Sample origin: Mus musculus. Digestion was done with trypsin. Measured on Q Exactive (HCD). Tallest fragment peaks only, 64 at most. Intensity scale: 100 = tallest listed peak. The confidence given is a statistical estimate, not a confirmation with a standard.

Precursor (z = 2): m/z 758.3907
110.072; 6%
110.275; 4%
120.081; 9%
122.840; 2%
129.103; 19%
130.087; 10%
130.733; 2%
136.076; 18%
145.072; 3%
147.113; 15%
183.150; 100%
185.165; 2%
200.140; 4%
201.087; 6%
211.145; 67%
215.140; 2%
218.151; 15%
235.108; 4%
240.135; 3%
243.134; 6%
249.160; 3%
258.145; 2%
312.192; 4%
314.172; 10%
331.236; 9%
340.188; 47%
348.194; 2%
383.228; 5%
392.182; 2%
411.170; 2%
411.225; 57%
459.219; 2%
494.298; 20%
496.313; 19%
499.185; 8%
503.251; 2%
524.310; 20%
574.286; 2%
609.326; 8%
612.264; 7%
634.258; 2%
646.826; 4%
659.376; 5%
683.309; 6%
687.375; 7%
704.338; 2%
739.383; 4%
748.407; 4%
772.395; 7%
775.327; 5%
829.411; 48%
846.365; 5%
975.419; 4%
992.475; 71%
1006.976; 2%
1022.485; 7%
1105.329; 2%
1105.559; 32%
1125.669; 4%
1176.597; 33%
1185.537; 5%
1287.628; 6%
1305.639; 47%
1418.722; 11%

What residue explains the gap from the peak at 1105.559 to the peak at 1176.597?
The gap is 71.038, which matches alanine (A), residue mass 71.037.

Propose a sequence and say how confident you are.
PLEALYGYDYLAK - almost certain

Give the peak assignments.
129.103: y1-H2O
130.087: y1-NH3
136.076: imm(Y)
147.113: y1
183.150: a2
200.140: y2-H2O
201.087: internal EA
211.145: b2
215.140: internal LE-CO
218.151: y2
243.134: internal LE
312.192: a3
314.172: internal LEA
331.236: y3
340.188: b3
348.194: internal ALY
383.228: a4
392.182: internal DYL
411.225: b4
494.298: y4
496.313: a5
499.185: internal YGYD
524.310: b5
609.326: y5
659.376: a6
687.375: b6
772.395: y6
829.411: y7
992.475: y8
1022.485: b9
1105.559: y9
1176.597: y10
1287.628: y11-H2O
1305.639: y11
1418.722: y12

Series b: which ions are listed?
b2, b3, b4, b5, b6 and b9.

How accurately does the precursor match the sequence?
The theoretical value, m/z 758.3901, yields a relative error of +0.8 ppm.

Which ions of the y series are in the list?
y1, y2, y3, y4, y5, y6, y7, y8, y9, y10, y11 and y12.

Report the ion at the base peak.
m/z 183.150 is a2: the first 2 residues (PL), charge 1+, minus CO.